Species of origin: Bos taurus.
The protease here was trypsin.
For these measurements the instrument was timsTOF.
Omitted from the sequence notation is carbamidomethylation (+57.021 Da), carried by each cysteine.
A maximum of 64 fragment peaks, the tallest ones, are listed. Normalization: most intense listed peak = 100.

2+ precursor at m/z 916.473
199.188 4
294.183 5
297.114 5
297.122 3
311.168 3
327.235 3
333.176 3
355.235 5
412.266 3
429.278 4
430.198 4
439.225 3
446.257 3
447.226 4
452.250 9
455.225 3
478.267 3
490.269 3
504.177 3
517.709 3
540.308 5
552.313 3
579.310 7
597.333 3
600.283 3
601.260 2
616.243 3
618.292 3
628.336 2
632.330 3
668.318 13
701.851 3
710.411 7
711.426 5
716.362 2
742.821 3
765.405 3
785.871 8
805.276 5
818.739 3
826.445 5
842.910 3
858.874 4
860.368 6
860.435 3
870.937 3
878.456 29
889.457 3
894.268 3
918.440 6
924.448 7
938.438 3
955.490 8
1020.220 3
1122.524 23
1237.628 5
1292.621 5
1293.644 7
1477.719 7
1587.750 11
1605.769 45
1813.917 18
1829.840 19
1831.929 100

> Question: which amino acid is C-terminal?
Lysine [K].

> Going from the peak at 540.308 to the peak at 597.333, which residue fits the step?
Delta = 57.025; match: glycine (G) (residue mass 57.021).

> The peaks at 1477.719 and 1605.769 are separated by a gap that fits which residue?
The gap is 128.050, which matches glutamine (Q), residue mass 128.059.

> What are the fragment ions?
precursor+ at 1831.929; y15+ at 1605.769; y8+ at 878.456; y10+ at 1122.524; y6+ at 668.318; y15-H2O+ at 1587.750; y4+ at 452.250; b7+ at 710.411; y14+ at 1477.719; y2+ at 294.183; y12+ at 1292.621; b5+ at 540.308; b3+ at 355.235; b6+ at 597.333; a3+ at 327.235; y8-H2O+ at 860.435; y13-H2O++ at 701.851

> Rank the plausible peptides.
IIQGQGIDEPLSETGFK
Conf.: 99%

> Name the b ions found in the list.
b3, b5, b6 and b7.

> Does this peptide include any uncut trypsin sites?
Count: 0.

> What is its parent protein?
Fructose-2,6-bisphosphatase TIGAR (TIGAR, Q1JQA7), residues 21 to 37.

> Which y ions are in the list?
y2, y4, y6, y8, y10, y12, y14 and y15.